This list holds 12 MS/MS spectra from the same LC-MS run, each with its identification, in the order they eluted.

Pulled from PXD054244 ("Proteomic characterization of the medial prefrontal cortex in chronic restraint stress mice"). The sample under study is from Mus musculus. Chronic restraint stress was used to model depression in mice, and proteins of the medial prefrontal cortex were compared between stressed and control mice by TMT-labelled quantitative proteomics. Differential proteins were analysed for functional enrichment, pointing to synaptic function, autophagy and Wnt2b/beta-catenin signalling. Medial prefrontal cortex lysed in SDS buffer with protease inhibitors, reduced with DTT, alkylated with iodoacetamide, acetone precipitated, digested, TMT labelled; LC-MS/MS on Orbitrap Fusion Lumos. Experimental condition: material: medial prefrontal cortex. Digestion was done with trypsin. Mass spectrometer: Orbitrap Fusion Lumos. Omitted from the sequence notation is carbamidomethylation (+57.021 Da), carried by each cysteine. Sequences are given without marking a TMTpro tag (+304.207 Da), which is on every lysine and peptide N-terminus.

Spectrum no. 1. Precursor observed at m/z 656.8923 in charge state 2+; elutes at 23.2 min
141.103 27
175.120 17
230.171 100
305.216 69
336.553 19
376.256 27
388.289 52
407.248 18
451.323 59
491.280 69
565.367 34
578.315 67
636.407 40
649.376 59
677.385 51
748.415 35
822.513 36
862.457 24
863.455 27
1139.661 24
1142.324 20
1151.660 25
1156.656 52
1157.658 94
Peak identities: 305.216 [tag ion]; 376.256 [b1]; 451.323 [y1]; 491.280 [b2]; 565.367 [y2]; 578.315 [b3]; 636.407 [y3]; 677.385 [b4]; 748.415 [b5]; 822.513 [y5]; 862.457 [b6]; 863.455 [b6 13C]
What it could be:
#1 ADSVANK: 0.99
Mods: only the fixed ones; Theoretical neutral mass: 1311.7644 Da

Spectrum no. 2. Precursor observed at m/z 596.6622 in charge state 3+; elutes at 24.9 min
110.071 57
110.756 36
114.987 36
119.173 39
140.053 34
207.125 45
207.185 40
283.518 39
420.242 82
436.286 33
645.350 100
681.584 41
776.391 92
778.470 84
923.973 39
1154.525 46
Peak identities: 110.071 [immonium H]; 420.242 [b1]; 645.350 [b4]; 776.391 [b5]; 778.470 [y4]
What it could be:
#1 DPAGMPHPETK: 0.90
Mods: only the fixed ones; Theoretical neutral mass: 1786.9533 Da

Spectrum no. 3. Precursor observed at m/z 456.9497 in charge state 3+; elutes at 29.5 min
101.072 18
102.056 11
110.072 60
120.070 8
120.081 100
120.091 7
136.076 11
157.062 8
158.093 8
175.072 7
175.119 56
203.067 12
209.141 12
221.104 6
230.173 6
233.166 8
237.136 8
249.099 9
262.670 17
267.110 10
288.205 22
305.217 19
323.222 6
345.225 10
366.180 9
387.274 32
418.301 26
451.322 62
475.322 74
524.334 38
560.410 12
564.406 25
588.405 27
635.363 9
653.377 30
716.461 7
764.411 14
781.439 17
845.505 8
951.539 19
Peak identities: 101.072 [immonium Q]; 102.056 [immonium E]; 110.072 [immonium H]; 158.093 [y1-NH3]; 175.119 [y1]; 209.141 [HV-CO internal]; 237.136 [HV internal]; 249.099 [EH-H2O internal]; 262.670 [y4++]; 267.110 [EH internal]; 288.205 [y2]; 305.217 [tag ion]; 366.180 [EHV internal]; 387.274 [y3]; 418.301 [b1]; 475.322 [b2]; 524.334 [y4]; 560.410 [a3]; 588.405 [b3]; 635.363 [y5-H2O]; 653.377 [y5]; 716.461 [b4]; 764.411 [y6-NH3]; 781.439 [y6]; 845.505 [b5]; 951.539 [y8]
What it could be:
#1 LGLQEHVIR: 0.99
Mods: only the fixed ones; Theoretical neutral mass: 1367.8210 Da

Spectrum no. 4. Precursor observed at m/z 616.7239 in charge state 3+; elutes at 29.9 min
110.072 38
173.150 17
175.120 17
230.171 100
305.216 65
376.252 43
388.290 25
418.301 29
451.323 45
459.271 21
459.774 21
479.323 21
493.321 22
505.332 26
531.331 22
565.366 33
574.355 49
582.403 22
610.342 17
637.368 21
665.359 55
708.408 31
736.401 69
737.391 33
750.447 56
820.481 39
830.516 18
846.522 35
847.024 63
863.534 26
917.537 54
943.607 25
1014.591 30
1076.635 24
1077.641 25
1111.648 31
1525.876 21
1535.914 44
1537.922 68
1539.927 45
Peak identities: 305.216 [tag ion]; 451.323 [y1]; 493.321 [b3++]; 565.366 [y2]; 750.447 [y4]; 863.534 [y5]; 1111.648 [y7]
What it could be:
#1 KTFLGQNK: 0.90
Mods: only the fixed ones; Theoretical neutral mass: 1847.1451 Da
Likely also present: LSCAPPPPIHAINR, charge 3, m/z 616.35; its peaks: 175.120 [y1]; 505.332 [b2]; 610.342 [y5]; 736.401 [b4]; 820.481 [y7]; 917.537 [y8]; 1014.591 [y9]

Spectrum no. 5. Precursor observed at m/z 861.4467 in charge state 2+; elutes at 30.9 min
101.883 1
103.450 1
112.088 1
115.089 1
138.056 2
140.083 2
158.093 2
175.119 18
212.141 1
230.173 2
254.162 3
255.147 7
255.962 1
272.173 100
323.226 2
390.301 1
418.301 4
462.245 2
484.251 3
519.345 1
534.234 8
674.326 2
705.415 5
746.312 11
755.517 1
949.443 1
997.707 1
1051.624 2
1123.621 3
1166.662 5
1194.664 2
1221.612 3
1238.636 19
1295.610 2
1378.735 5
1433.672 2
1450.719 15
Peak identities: 112.088 [immonium R-NH3]; 158.093 [y1-NH3]; 175.119 [y1]; 254.162 [y2-H2O]; 255.147 [y2-NH3]; 272.173 [y2]; 390.301 [a1]; 418.301 [b1]; 484.251 [y4]; 519.345 [b2]; 534.234 [DFRD internal]; 705.415 [b4]; 1123.621 [b7]; 1221.612 [b8-NH3]; 1238.636 [b8]; 1450.719 [b10]
What it could be:
#1 LTADFRDDPDPR: 0.99
Mods: only the fixed ones; Theoretical neutral mass: 1720.8705 Da

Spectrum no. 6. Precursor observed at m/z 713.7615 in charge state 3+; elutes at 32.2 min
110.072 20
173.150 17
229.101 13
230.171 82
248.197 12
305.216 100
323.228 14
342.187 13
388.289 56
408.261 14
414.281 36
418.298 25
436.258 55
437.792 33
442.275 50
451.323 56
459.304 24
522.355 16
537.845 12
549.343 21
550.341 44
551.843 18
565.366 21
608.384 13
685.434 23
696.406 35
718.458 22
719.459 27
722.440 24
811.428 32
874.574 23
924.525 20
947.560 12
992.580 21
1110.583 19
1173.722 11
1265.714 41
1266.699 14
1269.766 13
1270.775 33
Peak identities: 110.072 [immonium H]; 305.216 [tag ion]; 342.187 [PML internal]; 414.281 [a1]; 437.792 [b2++]; 442.275 [b1]; 451.323 [y1]; 551.843 [b4++]; 565.366 [y2]; 608.384 [b5++]; 696.406 [y3]; 722.440 [b7++]; 811.428 [y4]; 874.574 [b2]; 924.525 [y5]; 1265.714 [y8]
What it could be:
#1 HKPMLIDMNK: 0.99
Mods: only the fixed ones; Theoretical neutral mass: 2138.2526 Da

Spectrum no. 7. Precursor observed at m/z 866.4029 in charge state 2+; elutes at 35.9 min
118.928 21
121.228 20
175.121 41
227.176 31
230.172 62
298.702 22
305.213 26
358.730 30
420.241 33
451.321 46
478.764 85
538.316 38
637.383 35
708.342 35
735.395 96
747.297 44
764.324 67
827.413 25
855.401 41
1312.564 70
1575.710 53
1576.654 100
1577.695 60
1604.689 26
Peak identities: 175.121 [y1]; 420.241 [b1]; 708.342 [b3]; 747.297 [y7-NH3]; 764.324 [y7]; 827.413 [a4]; 855.401 [b4]; 1312.564 [y11]
What it could be:
#1 DCQFLPGGSMCR: 0.90
Mods: only the fixed ones; Theoretical neutral mass: 1730.7863 Da

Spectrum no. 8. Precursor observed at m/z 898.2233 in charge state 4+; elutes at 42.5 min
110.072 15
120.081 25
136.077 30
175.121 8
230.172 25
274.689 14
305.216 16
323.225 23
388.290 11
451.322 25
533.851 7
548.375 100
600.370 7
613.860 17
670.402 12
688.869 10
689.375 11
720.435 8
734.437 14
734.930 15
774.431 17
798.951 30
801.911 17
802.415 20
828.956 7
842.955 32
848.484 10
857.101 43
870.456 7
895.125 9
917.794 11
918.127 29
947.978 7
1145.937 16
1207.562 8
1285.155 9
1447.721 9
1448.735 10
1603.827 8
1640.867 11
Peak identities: 136.077 [immonium Y]; 305.216 [tag ion]; 451.322 [y1]; 533.851 [b4++]; 613.860 [b5++]; 670.402 [b6++]; 688.869 [y9++]; 689.375 [y9++ 13C]; 734.437 [b7++]; 798.951 [b8++]; 801.911 [y11++]; 802.415 [y11++ 13C]; 848.484 [b9++]; 947.978 [y13++]
What it could be:
#1 KLSECLQEVYEPEWPGRDEANK: 0.90
Mods: only the fixed ones; Theoretical neutral mass: 3588.8704 Da

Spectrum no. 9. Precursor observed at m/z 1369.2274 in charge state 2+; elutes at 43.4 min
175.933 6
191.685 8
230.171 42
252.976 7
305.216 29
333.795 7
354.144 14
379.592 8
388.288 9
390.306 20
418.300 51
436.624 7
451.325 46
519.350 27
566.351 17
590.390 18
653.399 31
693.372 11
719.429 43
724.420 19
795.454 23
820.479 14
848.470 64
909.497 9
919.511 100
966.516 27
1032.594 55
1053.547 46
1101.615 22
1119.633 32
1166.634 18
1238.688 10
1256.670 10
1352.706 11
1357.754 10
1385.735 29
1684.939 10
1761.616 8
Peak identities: 305.216 [tag ion]; 354.144 [SHE internal]; 390.306 [a1]; 418.300 [b1]; 451.325 [y1]; 519.350 [b2]; 566.351 [y2]; 590.390 [b3]; 693.372 [b10++]; 719.429 [b4]; 724.420 [y4]; 795.454 [y5]; 820.479 [a5]; 848.470 [b5]; 909.497 [y6]; 919.511 [b6]; 966.516 [y7]; 1032.594 [b7]; 1053.547 [y8]; 1101.615 [b8-H2O]; 1119.633 [b8]; 1166.634 [y9]; 1238.688 [b9-H2O]; 1256.670 [b9]; 1352.706 [y10]; 1385.735 [b10]
What it could be:
#1 ITAEEAISHEWISGNAASDK: 0.99
Mods: only the fixed ones; Theoretical neutral mass: 2736.4216 Da

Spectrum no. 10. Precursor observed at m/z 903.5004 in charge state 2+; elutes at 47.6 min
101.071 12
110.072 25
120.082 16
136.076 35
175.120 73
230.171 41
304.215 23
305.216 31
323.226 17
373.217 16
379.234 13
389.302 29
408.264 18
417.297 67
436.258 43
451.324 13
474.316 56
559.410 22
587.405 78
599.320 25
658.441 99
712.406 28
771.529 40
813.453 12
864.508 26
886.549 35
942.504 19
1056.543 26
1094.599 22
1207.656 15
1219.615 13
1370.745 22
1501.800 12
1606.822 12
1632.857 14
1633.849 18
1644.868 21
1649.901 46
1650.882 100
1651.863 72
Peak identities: 136.076 [immonium Y]; 175.120 [y1]; 305.216 [tag ion]; 408.264 [a1]; 436.258 [b1]; 474.316 [y4]; 599.320 [b2]; 712.406 [b3]; 813.453 [b4]; 864.508 [y7]; 942.504 [b5]; 1056.543 [b6]; 1094.599 [y9]; 1207.656 [y10]; 1219.615 [b7]; 1370.745 [y11]
What it could be:
#1 MYLTENYITVVR: 0.99
Mods: only the fixed ones; Theoretical neutral mass: 1804.9718 Da

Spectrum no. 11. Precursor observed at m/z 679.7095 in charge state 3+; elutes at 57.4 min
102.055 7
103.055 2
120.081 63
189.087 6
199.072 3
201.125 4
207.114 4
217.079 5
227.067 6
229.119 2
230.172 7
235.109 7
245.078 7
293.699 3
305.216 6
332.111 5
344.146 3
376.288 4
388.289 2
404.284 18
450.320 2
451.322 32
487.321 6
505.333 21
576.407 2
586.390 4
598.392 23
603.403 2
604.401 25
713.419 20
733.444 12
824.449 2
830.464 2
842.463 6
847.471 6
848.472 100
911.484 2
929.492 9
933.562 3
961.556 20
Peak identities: 102.055 [immonium E]; 120.081 [immonium F]; 201.125 [TV internal]; 207.114 [FS-CO internal]; 227.067 [ED-H2O internal]; 229.119 [VE internal]; 235.109 [FS internal]; 245.078 [ED internal]; 305.216 [tag ion]; 332.111 [SED internal]; 344.146 [VED internal]; 376.288 [a1]; 404.284 [b1]; 451.322 [y1]; 487.321 [b2-H2O]; 505.333 [b2]; 576.407 [a3]; 586.390 [b3-H2O]; 598.392 [y2]; 604.401 [b3]; 713.419 [y3]; 733.444 [b4]; 824.449 [y4-H2O]; 830.464 [b5-H2O]; 842.463 [y4]; 848.472 [b5]; 911.484 [y5-H2O]; 929.492 [y5]; 933.562 [a6]; 961.556 [b6]
What it could be:
#1 VTVEDLFSEDFK: 0.99
Mods: only the fixed ones; Theoretical neutral mass: 2036.0963 Da

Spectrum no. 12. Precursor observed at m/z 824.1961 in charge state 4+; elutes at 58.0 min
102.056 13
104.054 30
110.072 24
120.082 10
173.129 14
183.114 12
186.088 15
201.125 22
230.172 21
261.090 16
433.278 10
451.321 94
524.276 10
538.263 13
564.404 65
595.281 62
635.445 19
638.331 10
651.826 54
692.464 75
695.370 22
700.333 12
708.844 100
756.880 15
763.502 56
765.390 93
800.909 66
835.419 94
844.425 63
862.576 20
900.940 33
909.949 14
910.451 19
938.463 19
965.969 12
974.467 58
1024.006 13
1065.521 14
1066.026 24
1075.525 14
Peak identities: 102.056 [immonium E]; 104.054 [immonium M]; 110.072 [immonium H]; 120.082 [immonium F]; 173.129 [VT-CO internal]; 183.114 [VT-H2O internal]; 186.088 [NA internal]; 201.125 [VT internal]; 261.090 [ME internal]; 433.278 [b1]; 451.321 [y1]; 538.263 [b6++]; 564.404 [y2]; 595.281 [b7++]; 635.445 [y3]; 651.826 [b8++]; 692.464 [y4]; 695.370 [b3]; 700.333 [b9-NH3++]; 708.844 [b9++]; 756.880 [b10-NH3++]; 763.502 [y5]; 765.390 [b10++]; 800.909 [b11++]; 835.419 [b12-H2O++]; 844.425 [b12++]; 862.576 [y6]; 900.940 [b13-H2O++]; 909.949 [b13++]; 910.451 [b13++ 13C]; 938.463 [b5]; 965.969 [b14-NH3++]; 974.467 [b14++]; 1024.006 [b15++]; 1065.521 [b16-H2O++]; 1066.026 [b16-NH3++]; 1075.525 [b6]
What it could be:
#1 QFDQDHNINLASMEVTVNAVAGALK: 0.99
Mods: only the fixed ones; Theoretical neutral mass: 3292.7371 Da